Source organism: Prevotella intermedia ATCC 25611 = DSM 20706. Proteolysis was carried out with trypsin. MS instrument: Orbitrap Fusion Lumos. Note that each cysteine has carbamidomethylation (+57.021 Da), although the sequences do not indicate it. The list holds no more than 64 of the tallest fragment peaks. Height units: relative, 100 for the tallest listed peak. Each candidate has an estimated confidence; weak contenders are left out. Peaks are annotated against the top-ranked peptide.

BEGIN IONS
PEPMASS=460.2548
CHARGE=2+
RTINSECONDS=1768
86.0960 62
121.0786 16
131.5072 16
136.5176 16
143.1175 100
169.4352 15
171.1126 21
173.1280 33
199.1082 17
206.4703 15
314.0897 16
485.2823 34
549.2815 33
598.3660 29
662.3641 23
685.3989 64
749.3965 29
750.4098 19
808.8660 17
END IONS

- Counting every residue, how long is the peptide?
  Length: 8 residues.

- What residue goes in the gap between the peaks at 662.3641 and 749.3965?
  The peaks are 87.0324 apart, matching serine (S) with residue mass 87.0320.

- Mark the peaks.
  549.28 y4, 662.36 y5 +L, 749.40 y6 +S, 171.11 b2 +GL, 485.28 y4-CH4SO, 598.37 y5-CH4SO, 685.40 y6-CH4SO, 143.12 a2, 86.10 L/I immonium

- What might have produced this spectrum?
  1) GLSLQVM[+15.9949]R (confidence 99%)

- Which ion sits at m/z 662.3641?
  Identity of m/z 662.3641: y5 - the last 5 residues (LQVMR), charge 1+.